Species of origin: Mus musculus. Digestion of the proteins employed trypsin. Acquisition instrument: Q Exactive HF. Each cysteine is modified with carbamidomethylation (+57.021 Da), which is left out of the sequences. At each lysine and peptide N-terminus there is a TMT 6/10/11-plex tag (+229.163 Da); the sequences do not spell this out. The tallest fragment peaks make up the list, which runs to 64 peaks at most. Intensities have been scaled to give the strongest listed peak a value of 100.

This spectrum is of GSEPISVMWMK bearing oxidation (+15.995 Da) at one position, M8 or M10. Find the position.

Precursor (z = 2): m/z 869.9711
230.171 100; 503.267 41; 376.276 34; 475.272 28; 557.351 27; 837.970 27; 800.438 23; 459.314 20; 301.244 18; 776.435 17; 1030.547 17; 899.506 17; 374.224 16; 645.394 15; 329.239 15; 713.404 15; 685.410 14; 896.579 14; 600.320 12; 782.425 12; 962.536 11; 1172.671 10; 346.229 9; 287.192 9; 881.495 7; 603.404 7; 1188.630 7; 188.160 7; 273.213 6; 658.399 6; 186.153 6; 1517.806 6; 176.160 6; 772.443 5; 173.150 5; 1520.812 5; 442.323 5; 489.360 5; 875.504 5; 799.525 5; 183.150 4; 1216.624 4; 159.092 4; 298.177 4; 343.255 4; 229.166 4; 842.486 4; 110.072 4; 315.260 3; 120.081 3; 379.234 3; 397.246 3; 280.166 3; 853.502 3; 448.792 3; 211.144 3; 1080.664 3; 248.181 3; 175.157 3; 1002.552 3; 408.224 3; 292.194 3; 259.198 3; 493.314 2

Supporting ion data: b8 at 1030.547 and b9 at 1216.624. Fit: M10, not M8. The peptide is GSEPISVMWM(ox)K; the site is M10.

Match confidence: 99%
Ions assigned: 376.276 [y1], 287.192 [b1], 374.224 [b2], 503.267 [b3], 600.320 [b4], 713.404 [b5], 800.438 [b6], 899.506 [b7], 1030.547 [b8], 1216.624 [b9], 459.314 [y2-CH4SO], 645.394 [y3-CH4SO], 776.435 [y4-CH4SO], 875.504 [y5-CH4SO], 962.536 [y6-CH4SO], 1172.671 [y8-CH4SO], 782.425 [b6-H2O], 881.495 [b7-H2O], 259.198 [a1], 346.229 [a2], 475.272 [a3], 685.410 [a5], 772.443 [a6], 1002.552 [a8], 1188.630 [a9], 837.970 [precursor-CH4SO 2+], 280.166 [internal-PIS-H2O], 298.177 [internal-PIS], 397.246 [internal-PISV], 159.092 [immonium W], 230.171 [cleaved tag]
Likely co-fragmented peptide: VLDTPSPPVNLK, 2+, precursor 869.54. Ions: 442.323 [b2], 489.360 [y2], 557.351 [b3], 603.404 [y3], 658.399 [b4], 799.525 [y5], 842.486 [b6], 896.579 [y6], 1080.664 [y8]